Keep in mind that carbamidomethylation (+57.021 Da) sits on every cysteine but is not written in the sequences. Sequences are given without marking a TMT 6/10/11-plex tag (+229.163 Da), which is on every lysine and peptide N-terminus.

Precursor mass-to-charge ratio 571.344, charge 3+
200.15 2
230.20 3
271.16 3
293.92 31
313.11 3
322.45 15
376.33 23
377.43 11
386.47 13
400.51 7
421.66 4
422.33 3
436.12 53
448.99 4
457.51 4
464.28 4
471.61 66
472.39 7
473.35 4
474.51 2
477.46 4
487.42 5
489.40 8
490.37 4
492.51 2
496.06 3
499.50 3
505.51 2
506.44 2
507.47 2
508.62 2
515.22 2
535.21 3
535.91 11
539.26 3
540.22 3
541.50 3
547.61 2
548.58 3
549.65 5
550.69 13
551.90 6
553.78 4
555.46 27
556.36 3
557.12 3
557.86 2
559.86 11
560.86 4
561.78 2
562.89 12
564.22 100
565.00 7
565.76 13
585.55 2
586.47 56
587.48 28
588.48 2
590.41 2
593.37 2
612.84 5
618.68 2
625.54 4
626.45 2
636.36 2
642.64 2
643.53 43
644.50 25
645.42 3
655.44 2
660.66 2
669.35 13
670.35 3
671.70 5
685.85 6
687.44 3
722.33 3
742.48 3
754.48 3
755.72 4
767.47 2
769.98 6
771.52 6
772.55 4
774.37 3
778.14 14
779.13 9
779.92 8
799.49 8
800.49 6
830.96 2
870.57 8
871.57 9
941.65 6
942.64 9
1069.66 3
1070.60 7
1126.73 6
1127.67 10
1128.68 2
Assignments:
376.33,y1
489.40,y2
586.47,y3
293.92,y3++
643.53,y4
322.45,y4++
771.52,y5
386.47,y5++
555.46,b3
799.49,b5
870.57,b6
436.12,b6++
941.65,b7
471.61,b7++
1069.66,b8
1126.73,b9
564.22,b9++
754.48,y5-NH3
669.35,b11++ or b4-NH3
565.76,p-H2O+++
556.36,b3 isotope
587.48,y3 isotope
772.55,y5 isotope
Top hit: PEVMIAAQGPLK - almost certain, 99%
Modified residues: only the fixed ones | Formula: C72[13C]8H136N16[15N]2O20S | Monoisotopic mass: 1711.0108 Da | Intensity explained: 60% | Protein match: Receptor-type tyrosine-protein phosphatase C (PTPRC, P08575) | Taxon: Homo sapiens | Residues the ladder does not order: P1-V3, M4-I5

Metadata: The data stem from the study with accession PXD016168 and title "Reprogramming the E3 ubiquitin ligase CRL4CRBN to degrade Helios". This sample is of Homo sapiens origin. The proteins underwent trypsin digestion. How were the spectra acquired? On Orbitrap Fusion Lumos, using CID. Fragment tolerance: 0.5 m/z.